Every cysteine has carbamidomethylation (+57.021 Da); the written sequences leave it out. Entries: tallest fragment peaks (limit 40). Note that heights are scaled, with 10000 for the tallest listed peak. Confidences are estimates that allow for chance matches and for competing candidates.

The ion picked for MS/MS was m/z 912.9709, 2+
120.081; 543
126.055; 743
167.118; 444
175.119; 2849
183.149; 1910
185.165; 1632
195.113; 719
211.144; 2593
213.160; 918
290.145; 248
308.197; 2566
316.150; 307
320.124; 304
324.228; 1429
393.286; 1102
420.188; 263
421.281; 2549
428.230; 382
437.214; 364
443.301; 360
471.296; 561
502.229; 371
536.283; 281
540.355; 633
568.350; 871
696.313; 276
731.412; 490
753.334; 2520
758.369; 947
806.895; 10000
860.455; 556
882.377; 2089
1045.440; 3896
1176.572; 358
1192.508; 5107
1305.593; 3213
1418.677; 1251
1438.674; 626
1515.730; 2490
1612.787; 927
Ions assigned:
y1	175.119
y2	290.145
y3	437.214
y4	536.283
y5	696.313
y6	753.334
y7	882.377
y8	1045.440
y9	1192.508
y10	1305.593
y11	1418.677
y12	1515.730
y12^2	758.369
y13	1612.787
y13^2	806.895
b2	213.160
y3-NH3	420.188
a2	185.165
internal-PP-CO	167.118
internal-IP-CO	183.149
internal-PP	195.113
internal-IP	211.144
internal-IPP	308.197
internal-PLL	324.228
internal-IPPL	421.281
internal-PLLF	471.296
internal-PPLLF	568.350
internal-PPLLFY	731.412
immonium F	120.081
Assignment: VIPPLLFYEGCVFDR (confidence 0.99)
Modified residues: only the fixed ones | Formula: C87H129N19O22S | Calculated monoisotopic mass: 1823.9280 Da | Precursor mass error: -0.4 ppm | Explained intensity: 90% | Backbone bonds with an ion: 13 of 14 | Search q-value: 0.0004 | Protein: Mucin-5AC (MUC5AC, P98088) | Taxon: Homo sapiens | Observed mass: 1823.927 Da | Specificity: one end was not made by the enzyme

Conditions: Taxonomy: Homo sapiens. Sample details: material: sputum. Proteins were proteolysed with trypsin. Instrument of acquisition: Q Exactive HF.